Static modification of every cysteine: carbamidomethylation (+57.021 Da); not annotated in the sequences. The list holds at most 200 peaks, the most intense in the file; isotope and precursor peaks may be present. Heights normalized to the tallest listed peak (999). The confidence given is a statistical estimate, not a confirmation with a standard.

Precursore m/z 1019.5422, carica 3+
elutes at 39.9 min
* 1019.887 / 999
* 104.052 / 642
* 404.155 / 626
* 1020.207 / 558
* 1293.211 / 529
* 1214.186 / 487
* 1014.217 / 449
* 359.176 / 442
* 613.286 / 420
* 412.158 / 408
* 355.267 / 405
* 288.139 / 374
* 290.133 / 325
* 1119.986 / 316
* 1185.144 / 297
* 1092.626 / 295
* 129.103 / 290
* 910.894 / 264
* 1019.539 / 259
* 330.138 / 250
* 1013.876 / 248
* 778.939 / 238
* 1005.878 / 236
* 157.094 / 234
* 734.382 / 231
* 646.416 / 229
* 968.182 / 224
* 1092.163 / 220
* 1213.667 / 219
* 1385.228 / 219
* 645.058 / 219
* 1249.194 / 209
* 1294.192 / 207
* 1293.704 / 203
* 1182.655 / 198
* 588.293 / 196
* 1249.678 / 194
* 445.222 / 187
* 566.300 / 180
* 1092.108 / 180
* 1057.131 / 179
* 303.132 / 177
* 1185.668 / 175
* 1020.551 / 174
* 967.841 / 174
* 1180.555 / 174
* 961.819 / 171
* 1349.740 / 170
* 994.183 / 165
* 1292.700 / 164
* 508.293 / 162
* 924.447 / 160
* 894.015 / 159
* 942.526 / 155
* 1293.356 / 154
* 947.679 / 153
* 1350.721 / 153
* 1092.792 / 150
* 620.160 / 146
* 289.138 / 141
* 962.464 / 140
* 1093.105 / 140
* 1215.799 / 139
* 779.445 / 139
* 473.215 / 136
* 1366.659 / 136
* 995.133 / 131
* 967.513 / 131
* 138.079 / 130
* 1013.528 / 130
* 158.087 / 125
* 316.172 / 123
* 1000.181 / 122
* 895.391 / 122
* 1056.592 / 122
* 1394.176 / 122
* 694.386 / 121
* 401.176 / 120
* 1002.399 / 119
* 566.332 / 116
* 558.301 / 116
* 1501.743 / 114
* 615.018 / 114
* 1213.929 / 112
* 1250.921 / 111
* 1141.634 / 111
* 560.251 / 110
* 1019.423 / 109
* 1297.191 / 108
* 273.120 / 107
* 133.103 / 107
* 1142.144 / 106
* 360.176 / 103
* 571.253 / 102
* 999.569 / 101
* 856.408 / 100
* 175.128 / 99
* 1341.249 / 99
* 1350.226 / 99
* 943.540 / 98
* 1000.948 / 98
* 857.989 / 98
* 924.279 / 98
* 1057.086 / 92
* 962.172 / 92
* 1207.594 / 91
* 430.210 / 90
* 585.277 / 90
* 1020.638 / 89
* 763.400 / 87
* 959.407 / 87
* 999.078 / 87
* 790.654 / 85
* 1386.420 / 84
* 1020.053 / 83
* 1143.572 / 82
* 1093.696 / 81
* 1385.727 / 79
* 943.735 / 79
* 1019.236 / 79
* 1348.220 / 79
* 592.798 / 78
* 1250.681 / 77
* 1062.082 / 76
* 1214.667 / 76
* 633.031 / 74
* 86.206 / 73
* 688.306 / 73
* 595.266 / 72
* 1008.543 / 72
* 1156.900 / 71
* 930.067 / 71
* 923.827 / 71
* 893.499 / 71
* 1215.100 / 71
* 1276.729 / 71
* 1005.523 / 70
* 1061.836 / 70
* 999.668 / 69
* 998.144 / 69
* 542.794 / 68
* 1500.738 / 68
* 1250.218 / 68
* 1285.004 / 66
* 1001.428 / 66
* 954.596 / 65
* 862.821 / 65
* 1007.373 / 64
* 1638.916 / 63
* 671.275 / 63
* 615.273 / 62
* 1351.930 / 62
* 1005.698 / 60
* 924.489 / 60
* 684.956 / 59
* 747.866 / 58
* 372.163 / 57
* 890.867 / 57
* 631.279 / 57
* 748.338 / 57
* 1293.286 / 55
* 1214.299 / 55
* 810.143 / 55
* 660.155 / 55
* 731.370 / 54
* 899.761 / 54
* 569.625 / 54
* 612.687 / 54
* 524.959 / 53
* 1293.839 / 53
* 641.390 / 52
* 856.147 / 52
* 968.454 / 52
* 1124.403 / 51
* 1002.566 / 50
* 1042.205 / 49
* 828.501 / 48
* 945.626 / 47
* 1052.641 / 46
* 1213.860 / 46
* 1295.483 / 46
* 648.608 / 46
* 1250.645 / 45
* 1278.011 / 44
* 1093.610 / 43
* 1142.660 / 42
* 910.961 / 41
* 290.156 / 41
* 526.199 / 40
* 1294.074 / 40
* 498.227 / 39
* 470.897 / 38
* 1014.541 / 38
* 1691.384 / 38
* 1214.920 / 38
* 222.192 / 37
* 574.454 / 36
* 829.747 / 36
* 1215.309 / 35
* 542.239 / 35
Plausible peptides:
1) (carb)-LMANSAGSVADLVEVGIRVEGLADVIMKR, probability 0.85
2) none of these, probability 0.15
Mods: carbamylation on the N-terminus | Precursor error: -3.6 ppm | Explained intensity: 34% | Measured neutral mass: 3055.605 Da | Order not shown by the fragments: V13-V15, G16-V19, G21-D24, V25-R29
Fragment assignments: 646.416 [y5], 1002.566 [y9], 566.300 [y10²⁺], 778.939 [y14²⁺], 942.526 [y17²⁺], 999.078 [y18²⁺], 1056.592 [y19²⁺], 1092.108 [y20²⁺], 1141.634 [y21²⁺], 1185.144 [y22²⁺], 1213.667 [y23²⁺], 1249.194 [y24²⁺], 1292.700 [y25²⁺], 1349.740 [y26²⁺], 1385.228 [y27²⁺], 923.827 [y27³⁺], 967.513 [y28³⁺], 157.094 [b1], 288.139 [b2], 359.176 [b3], 473.215 [b4], 560.251 [b5], 631.279 [b6], 688.306 [b7], 1500.738 [b15], 1638.916 [y15-NH3], 542.239 [b5-H2O], 613.286 [b6-H2O], 671.275 [b7-NH3], 856.408 [b9-H2O], 129.103 [a1], 445.222 [a4], 1013.528 [parent-H2O³⁺], 1013.876 [parent-NH3³⁺], 1019.539 [parent³⁺], 273.120 [internal-ANS], 330.138 [internal-NSAG], 404.155 [internal-MANS], 104.052 [Imm-M], 779.445 [y14²⁺ M+1], 967.841 [y28³⁺ M+1], 968.182 [y28³⁺ M+2], 1014.217 [parent-NH3³⁺ M+1], 1057.086 [y19²⁺ M+1], 1142.144 [y21²⁺ M+1], 1385.727 [y27²⁺ M+1], 1501.743 [b15 M+1]

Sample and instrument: The digestion used trypsin. Ions fragmented via CID.